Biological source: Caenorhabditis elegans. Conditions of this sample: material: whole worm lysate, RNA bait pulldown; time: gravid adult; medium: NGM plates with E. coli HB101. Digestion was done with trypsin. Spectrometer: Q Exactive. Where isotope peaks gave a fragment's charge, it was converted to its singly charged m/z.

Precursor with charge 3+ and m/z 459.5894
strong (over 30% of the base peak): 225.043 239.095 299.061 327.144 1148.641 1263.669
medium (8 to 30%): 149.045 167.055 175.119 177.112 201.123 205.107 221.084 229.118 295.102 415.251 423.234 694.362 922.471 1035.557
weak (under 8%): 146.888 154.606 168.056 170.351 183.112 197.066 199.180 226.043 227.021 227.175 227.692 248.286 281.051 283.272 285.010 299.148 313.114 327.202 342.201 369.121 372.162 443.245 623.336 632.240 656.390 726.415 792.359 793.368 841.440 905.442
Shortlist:
1. IDLLLDRN(+0.98)TFR (0.90)
2. IDLLLDR(+0.98)NTFR (0.05)
Too few site-determining ions to place the modification firmly.
Modifications: deamidation on N8 | Molecular formula: C61H101N17O19 | Monoisotopic mass: 1375.7460 Da | Error: +0.3 ppm | Share of listed intensity explained: 48% | Backbone bonds with an ion: 7 of 10 | Taxon: Caenorhabditis elegans | Precursor neutral mass: 1375.746 Da | Residues the ladder does not order: L5-D6, R7-N8, T9-F10
Assigned peaks for the leading candidate: 175.12 y1; 423.23 y3; 694.36 y5; 922.47 y7; 1035.56 y8; 1148.64 y9; 1263.67 y10; 229.12 b2; 342.20 b3; 792.36 y6-NH3; 905.44 y7-NH3; 623.34 y10-H2O^2+; 201.12 a2; 199.18 internal LL-CO; 227.18 internal LL